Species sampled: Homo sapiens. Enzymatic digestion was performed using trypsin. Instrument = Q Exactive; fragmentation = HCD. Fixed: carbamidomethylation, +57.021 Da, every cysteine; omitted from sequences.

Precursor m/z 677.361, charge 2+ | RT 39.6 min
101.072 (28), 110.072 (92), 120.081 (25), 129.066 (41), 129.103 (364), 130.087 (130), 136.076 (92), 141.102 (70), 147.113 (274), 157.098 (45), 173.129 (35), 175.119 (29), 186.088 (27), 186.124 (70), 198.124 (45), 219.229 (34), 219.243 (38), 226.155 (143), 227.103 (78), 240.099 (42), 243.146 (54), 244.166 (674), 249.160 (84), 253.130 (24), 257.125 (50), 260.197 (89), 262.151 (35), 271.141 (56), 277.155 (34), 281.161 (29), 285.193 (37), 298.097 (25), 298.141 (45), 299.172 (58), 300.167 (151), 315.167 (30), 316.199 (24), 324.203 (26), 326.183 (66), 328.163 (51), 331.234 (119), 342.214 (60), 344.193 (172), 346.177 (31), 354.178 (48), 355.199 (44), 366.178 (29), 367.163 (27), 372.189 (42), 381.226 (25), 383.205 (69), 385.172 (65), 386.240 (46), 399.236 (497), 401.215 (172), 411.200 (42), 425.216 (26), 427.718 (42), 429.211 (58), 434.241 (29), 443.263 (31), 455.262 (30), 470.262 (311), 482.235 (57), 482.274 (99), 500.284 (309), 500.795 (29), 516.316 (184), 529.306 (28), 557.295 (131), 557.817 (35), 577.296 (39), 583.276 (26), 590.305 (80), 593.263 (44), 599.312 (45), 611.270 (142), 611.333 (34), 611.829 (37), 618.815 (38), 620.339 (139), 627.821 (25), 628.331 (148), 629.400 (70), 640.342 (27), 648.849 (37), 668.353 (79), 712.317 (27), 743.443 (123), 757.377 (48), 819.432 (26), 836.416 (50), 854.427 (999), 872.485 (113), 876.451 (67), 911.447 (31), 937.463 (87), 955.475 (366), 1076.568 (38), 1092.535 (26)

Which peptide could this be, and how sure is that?
[Gln->pyro-Glu]-QQK[GG]ENLGQALK
ID confidence: very strong

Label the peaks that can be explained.
101.072 → imm Q
129.103 → y(1)-H2O
130.087 → y(1)-NH3
147.113 → y(1)
240.099 → b(2)
260.197 → y(2)
331.234 → y(3)
482.235 → b(3)
516.316 → y(5)
557.817 → y(9)^2
593.263 → b(4)-H2O
629.400 → y(6)
668.353 → precursor-H2O^2
743.443 → y(7)
872.485 → y(8)

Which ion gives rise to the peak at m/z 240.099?
m/z 240.099, ion b(2), the first 2 residues (QQ), charge 1+.

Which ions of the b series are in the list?
b2 and b3.

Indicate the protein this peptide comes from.
HAUS augmin-like complex subunit 5 (HAUS5, O94927), residues 562 to 572.